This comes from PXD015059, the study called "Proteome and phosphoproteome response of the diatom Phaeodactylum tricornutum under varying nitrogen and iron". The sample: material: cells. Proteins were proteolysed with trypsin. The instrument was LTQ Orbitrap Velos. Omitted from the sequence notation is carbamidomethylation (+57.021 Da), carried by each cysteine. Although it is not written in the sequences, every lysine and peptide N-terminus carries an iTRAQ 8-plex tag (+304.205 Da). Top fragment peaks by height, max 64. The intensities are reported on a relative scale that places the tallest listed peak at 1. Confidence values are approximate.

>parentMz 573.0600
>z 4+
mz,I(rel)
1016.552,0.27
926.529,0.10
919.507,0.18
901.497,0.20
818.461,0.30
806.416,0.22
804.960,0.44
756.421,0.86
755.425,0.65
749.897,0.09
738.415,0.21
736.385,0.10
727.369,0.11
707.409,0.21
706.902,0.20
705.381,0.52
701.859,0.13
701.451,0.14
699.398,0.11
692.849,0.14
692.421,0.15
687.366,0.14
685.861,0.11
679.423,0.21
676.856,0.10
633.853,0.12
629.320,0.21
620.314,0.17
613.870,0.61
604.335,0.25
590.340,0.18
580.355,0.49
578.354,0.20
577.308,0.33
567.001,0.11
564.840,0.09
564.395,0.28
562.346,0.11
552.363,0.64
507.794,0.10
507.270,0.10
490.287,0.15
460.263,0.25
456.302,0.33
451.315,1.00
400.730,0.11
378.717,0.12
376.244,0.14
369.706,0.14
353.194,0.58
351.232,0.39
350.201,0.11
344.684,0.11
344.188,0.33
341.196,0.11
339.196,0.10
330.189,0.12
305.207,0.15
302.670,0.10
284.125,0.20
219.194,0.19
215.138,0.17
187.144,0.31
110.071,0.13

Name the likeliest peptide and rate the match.
ANNTLTIEDSGIGM(ox)TK [99%]

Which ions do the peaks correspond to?
y3-H2O^2 341.196; y3^2 350.201; y4-H2O^2 369.706; b1 376.244; y4^2 378.717; y1 451.315; b2 490.287; y2 552.363; b3 604.335; y9-H2O^2 620.314; y9^2 629.320; y10-H2O^2 676.856; y10^2 685.861; b4-H2O 687.366; y4-CH4SO 692.421; y3 699.398; b4 705.381; y11-H2O^2 727.369; y11^2 736.385; y4-H2O 738.415; y4 756.421; b5 818.461; b6-H2O 901.497; b6 919.507; y6 926.529

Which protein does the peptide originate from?
Heat shock protein 90 (Q5DK78), residues 50 to 65.

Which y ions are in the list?
y1, y2, y3, y4, y6, y9, y10 and y11.